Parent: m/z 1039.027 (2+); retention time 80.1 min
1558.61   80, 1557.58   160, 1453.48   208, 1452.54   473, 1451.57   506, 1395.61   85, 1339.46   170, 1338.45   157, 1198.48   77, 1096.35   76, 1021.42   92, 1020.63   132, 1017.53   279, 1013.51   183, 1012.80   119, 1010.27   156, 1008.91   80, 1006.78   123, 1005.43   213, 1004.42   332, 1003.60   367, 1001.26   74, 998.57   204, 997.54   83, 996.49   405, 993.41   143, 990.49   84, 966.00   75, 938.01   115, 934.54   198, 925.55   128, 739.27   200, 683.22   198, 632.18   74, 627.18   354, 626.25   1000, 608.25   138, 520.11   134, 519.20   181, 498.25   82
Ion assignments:
y6	626.25
y7 +L	739.27
b9	1096.35
b11 +EI	1338.45
b12 +L	1451.57
y6-H2O	608.25
y17-H2O²⁺	966.00
y6 13C	627.18
b12 13C	1452.54
Candidate: (cam)-ALYLSDNDFEILPPDIGK - 25%; ALYLSDNDFE(cam)ILPPDIGK - 5%

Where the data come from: Protease: trypsin. The technique used to fragment the peptides was CID. Expect fragment mass errors of up to 0.5 m/z.